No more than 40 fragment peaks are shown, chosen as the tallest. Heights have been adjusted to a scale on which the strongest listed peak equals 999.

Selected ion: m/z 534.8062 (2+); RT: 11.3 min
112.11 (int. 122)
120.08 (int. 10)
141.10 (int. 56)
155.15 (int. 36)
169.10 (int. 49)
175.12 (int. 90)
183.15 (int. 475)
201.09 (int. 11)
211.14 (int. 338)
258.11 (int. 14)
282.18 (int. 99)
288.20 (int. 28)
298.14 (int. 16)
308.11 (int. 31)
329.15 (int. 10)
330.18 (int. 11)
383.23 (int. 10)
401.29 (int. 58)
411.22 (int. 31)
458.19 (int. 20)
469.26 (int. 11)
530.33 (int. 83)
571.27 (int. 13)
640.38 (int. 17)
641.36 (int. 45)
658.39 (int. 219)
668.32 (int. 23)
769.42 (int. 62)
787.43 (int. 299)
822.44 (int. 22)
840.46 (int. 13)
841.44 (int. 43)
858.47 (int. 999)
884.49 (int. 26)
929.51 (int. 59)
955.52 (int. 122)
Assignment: LPQEAEILR
Assignment confidence: 0.99
Next best: none
Chemical formula: C47H81N13O15
Error: +0.3 ppm
Intensity explained: 65%
Cleavages seen: 6 of 8
Order not shown by the fragments: Q3-A5
Identified fragments:
  175.12 y1
  183.15 a2
  201.09 internal EA
  211.14 b2
  258.11 internal QE
  288.20 y2
  329.15 internal QEA
  401.29 y3
  458.19 internal QEAE
  469.26 y8-H2O++
  530.33 y4
  668.32 b6
  840.46 y7-H2O
  841.44 y7-NH3
  858.47 y7
  955.52 y8

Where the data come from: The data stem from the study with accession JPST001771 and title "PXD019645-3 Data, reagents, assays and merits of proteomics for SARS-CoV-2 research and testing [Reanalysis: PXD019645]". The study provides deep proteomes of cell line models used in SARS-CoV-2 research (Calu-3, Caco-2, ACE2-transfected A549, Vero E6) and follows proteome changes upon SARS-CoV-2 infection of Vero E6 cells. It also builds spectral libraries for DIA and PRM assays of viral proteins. Sample details: material: cells. The digesting enzyme was trypsin. The measurements were made on Orbitrap Fusion Lumos.